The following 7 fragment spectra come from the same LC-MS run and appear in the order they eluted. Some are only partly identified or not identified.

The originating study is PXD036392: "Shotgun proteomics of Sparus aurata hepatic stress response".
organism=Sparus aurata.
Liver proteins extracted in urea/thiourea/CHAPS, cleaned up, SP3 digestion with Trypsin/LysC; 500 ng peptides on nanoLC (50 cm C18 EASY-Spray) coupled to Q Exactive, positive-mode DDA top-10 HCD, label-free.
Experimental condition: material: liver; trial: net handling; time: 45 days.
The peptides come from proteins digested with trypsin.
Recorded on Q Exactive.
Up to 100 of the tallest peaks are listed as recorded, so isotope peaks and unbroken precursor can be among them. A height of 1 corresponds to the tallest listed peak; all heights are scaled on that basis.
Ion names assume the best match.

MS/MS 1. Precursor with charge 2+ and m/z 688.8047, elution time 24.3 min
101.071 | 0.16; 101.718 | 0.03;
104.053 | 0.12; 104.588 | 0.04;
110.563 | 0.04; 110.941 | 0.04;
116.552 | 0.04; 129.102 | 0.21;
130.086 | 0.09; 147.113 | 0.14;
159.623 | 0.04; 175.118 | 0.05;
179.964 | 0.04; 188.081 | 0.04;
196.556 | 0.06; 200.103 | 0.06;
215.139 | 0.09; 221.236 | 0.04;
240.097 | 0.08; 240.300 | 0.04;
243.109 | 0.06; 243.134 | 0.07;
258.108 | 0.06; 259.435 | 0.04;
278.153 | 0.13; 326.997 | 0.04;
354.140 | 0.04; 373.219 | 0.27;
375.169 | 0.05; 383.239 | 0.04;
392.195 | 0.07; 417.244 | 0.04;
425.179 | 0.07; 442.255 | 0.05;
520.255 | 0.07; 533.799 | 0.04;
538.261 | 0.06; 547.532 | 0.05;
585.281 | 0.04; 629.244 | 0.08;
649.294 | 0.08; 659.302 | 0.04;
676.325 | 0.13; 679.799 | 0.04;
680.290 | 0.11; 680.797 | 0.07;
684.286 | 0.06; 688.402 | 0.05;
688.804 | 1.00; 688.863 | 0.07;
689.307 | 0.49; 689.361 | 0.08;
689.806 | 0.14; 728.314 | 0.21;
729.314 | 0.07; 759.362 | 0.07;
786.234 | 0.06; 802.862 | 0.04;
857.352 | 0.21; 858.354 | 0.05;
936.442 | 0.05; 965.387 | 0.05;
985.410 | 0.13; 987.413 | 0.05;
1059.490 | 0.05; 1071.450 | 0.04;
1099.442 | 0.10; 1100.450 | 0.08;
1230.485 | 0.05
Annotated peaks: parent^2 688.804; parent^2 13C 689.307; y_1-18 129.102; b_7 857.352; b_6 728.314; immonium Q 101.071; y_1 147.113; parent^2 13C2 689.806; y_2 278.153; b_8 985.410; immonium M 104.053; parent-17^2 680.290; b_9 1099.442; y_1-17 130.086; y_5 649.294; b_5 629.244; b_9 13C 1100.450; parent-17^2 13C 680.797; y_4 520.255; y_3 392.195; b_6 13C 729.314; b_10 1230.485; y_3-17 375.169; b_7 13C 858.354; parent-18^2 679.799
Best hit: C[Carbamidomethyl]RN[Ammonia-loss]NTVEQNMK (prob. 0.35); else C[Carbamidomethyl]RNN[Ammonia-loss]TVEQNMK (prob. 0.35); else other (prob. 0.30)

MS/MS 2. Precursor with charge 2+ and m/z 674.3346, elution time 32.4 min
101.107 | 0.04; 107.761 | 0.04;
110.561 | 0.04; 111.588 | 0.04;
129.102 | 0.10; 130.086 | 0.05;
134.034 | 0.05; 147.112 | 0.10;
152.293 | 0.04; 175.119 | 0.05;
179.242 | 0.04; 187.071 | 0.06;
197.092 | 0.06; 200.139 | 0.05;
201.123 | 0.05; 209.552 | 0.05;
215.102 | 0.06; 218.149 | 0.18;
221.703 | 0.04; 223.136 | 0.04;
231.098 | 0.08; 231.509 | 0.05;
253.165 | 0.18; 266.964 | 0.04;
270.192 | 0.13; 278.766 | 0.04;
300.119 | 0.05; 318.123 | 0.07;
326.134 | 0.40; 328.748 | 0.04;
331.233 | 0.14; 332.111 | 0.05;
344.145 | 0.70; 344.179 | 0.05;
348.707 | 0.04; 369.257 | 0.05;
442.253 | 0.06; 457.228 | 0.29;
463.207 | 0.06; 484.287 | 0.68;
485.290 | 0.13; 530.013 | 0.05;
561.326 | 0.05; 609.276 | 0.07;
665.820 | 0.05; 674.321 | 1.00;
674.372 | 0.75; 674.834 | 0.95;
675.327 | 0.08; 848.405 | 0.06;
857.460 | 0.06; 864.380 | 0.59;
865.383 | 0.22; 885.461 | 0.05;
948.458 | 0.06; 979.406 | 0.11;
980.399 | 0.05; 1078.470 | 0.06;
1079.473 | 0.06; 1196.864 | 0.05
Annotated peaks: b_4 484.287; y_7 864.380; y_7 13C 865.383; b_2-17 253.165; b_2 270.192; b_4 13C 485.290; y_8 979.406; y_2-17 318.123; y_10-17^2 609.276; y_9 1078.470; y_9 13C 1079.473; y_3 463.207; a_8 857.460; b_3 369.257; parent-17^2 665.820; y_1 175.119; b_8 885.461
Best hit: IRVN[Deamidated]GC[Carbamidomethyl]AIQC[Carbamidomethyl]R (prob. 0.99)

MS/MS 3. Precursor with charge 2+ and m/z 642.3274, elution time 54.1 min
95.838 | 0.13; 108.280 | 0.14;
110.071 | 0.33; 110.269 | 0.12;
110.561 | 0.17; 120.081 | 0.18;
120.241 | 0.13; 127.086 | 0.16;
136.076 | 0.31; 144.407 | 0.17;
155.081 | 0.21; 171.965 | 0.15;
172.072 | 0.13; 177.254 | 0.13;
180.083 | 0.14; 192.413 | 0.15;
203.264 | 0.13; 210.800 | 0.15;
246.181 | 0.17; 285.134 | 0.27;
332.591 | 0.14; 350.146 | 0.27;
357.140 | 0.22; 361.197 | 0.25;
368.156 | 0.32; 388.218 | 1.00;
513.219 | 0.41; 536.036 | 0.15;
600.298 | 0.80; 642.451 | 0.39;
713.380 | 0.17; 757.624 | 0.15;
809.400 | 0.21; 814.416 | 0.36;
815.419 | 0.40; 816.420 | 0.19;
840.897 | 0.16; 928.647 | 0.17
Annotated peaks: y_4 388.218; y_6 600.298; b_4 357.140; b_2 155.081; y_7 713.380; a_2 127.086
Best hit: PGSDTIIPDPSGK (prob. 0.90)

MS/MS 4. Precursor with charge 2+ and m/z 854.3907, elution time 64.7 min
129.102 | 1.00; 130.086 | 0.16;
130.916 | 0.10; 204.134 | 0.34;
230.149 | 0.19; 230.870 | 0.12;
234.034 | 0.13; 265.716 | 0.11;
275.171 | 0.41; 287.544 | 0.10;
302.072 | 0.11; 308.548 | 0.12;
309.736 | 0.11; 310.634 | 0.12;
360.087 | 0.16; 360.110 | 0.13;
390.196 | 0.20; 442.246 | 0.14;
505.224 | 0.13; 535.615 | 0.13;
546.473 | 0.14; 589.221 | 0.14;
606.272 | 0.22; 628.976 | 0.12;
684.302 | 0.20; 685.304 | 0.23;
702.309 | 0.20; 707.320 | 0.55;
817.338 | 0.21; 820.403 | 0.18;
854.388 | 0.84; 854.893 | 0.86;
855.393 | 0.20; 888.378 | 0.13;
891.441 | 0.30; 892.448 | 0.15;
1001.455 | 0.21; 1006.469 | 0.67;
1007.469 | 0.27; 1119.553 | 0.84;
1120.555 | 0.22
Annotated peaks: y_1-18 129.102; parent^2 13C 854.893; parent^2 854.388; y_11 1119.553; y_10 1006.469; y_7 707.320; y_3 275.171; y_2 204.134; y_9 891.441; y_10 13C 1007.469; y_6 606.272; y_11 13C 1120.555; b_7 817.338; b_9 1001.455; b_6-18 684.302; b_6 702.309; parent^2 13C2 855.393; y_4 390.196; int TK 230.149; y_8 820.403; y_1-17 130.086; b_3 360.087; y_9 13C 892.448; b_8 888.378; y_5 505.224
Best hit: C[Pyro-carbamidomethyl]SETKLDAITTDDAGK (prob. 0.70); else other (prob. 0.30)

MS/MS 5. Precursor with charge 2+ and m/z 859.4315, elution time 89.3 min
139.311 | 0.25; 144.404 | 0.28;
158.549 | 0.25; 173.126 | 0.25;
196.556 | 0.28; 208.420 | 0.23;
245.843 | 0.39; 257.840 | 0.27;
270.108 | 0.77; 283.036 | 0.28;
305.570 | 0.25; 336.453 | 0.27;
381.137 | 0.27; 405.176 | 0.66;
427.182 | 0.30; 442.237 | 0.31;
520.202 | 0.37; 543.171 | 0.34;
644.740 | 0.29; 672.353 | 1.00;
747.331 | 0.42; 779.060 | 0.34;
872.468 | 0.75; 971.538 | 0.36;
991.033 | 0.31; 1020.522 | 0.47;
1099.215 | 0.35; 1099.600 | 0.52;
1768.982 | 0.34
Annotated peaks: y_6 672.353; b_3 270.108; y_8 872.468; y_10 1099.600; b_7 747.331; b_5 520.202; y_9 971.538; int PEAE 427.182
Best hit: PGDYSVQVSLPEAEVK (prob. 0.90)

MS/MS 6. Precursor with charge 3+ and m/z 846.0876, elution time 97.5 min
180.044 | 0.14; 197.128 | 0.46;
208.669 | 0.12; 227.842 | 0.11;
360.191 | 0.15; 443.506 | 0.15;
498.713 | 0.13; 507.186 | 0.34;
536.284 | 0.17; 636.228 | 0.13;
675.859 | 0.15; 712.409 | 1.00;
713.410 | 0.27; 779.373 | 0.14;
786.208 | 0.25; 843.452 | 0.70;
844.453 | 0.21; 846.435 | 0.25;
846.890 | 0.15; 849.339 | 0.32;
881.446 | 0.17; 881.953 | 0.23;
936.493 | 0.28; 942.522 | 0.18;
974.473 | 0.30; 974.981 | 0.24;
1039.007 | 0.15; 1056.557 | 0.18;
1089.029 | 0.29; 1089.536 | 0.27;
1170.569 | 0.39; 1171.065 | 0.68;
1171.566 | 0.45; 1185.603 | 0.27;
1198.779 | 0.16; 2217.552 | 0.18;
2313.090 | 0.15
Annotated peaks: y_21^2 13C 1171.065; b_2 197.128; y_21^2 13C2 1171.566; y_21^2 1170.569; y_18^2 974.473; y_20^2 1089.029; y_8 936.493; y_20^2 13C 1089.536; y_18^2 13C 974.981; y_16^2 13C 881.953; y_4 536.284; y_16^2 881.446; b_3 360.191
Best hit: PVYTQADSAGRPDELPGVFPYTR (prob. 0.90)

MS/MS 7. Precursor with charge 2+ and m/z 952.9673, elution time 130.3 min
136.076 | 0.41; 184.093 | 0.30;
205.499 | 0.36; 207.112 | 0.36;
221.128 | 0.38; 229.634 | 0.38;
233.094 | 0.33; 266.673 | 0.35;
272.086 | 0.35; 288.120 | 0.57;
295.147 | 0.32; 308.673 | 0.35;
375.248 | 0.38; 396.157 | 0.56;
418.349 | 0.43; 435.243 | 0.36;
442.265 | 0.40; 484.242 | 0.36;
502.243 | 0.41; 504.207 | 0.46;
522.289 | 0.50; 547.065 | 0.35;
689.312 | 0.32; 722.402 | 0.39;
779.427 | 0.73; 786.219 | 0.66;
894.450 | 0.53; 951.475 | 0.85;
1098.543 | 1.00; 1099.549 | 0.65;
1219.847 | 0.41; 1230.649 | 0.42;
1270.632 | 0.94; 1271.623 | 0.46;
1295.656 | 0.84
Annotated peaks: y_10 1098.543; y_12 1270.632; y_7 779.427; y_10 13C 1099.549; int SEA 288.120; y_8 894.450; y_4 522.289; b_5-18 504.207; immonium Y 136.076; y_6 722.402; a_2 207.112
Best hit: AYSEALTAFGN[Deamidated]GSLFVEK (prob. 0.90)